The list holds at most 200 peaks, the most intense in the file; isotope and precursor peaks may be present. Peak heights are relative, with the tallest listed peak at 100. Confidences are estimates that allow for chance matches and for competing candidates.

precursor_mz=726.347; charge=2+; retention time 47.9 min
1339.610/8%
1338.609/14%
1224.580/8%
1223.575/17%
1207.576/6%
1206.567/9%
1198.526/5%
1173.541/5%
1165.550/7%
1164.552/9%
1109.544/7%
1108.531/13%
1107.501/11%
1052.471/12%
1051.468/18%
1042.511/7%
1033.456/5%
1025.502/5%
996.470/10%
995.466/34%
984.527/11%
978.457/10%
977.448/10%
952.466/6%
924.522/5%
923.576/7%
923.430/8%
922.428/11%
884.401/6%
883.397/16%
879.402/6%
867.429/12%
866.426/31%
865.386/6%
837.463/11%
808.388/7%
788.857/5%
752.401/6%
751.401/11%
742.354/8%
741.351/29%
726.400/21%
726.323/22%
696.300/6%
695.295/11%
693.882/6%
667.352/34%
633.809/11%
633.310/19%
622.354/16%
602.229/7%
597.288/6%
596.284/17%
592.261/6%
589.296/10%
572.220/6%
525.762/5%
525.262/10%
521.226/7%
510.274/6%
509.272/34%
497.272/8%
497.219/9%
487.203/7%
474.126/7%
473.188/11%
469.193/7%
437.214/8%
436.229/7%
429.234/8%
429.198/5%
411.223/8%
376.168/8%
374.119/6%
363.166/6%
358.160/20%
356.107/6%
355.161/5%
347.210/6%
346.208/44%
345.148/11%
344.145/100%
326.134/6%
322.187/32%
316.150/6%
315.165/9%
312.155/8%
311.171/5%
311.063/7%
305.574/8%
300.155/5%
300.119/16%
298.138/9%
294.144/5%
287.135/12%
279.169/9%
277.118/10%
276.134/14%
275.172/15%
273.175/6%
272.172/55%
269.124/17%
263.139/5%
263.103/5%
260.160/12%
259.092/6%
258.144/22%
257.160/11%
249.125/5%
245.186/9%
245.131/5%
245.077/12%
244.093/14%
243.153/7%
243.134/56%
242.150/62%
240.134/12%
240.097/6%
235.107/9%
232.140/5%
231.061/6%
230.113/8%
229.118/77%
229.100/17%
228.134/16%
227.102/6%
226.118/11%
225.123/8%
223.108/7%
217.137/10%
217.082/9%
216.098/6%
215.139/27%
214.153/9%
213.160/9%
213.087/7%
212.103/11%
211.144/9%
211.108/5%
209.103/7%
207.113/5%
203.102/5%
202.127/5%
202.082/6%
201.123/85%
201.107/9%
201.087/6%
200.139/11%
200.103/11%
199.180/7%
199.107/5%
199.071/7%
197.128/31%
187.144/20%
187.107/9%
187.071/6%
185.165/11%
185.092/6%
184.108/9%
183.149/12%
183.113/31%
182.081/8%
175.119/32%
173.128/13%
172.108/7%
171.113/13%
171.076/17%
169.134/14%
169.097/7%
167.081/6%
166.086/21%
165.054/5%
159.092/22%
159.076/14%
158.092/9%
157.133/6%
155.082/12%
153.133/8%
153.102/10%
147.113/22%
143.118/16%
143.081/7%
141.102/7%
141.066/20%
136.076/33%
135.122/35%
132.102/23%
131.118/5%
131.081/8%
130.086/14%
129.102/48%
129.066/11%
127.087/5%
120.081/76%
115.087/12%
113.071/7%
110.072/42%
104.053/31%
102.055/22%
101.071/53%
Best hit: IDDLEDELYAQK
Chance of being right: 99%
Other contenders: -
Modifications: none; Calculated mass: 1450.6828 Da; Share of listed intensity explained: 31%; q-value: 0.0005; Observed mass: 1450.679 Da; Peptide ends: one end was not made by the enzyme; Order not shown by the fragments: none
Fragment assignments: b3 344.15 | a2 201.12 | b2 229.12 | imm Q 101.07 | y1-H2O 129.10 | y3 346.21 | y4 509.27 | y8 995.47 | imm Y 136.08 | y7 866.43 | imm E 102.06 | y1 147.11 | y2-NH3 258.14 | internal-DLE 358.16 | y10 1223.58 | y5 622.35 | y2 275.17 | y1-NH3 130.09 | y11 1338.61 | y7 isotope 867.43 | internal-DDLE 473.19 | b3 isotope 345.15 | y6 751.40 | y2-H2O 257.16 | y8-H2O 977.45 | y8 isotope 996.47 | y8-H2O isotope 978.46 | y10 isotope 1224.58 | y11 isotope 1339.61 | internal-LEDE 487.20 | internal-DELY 521.23 | y6 isotope 752.40 | b3-H2O 326.13 | internal-EDE 374.12 | internal-EDE-H2O 356.11 | internal-YAQ 363.17 | y3 isotope 347.21 | y4 isotope 510.27 | a3 316.15 | b2-H2O 211.11 | a2 isotope 202.13

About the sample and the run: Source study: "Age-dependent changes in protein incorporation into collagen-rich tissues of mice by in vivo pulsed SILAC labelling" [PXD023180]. Sampled organism(s): Mus musculus. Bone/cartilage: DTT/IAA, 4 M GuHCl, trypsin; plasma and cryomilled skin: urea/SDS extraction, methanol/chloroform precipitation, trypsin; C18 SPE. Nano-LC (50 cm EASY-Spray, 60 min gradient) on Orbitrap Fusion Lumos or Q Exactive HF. Sample conditions: treatment: pulsed SILAC heavy lysine diet. The digestion used trypsin. Tandem mass spectra were obtained by HCD.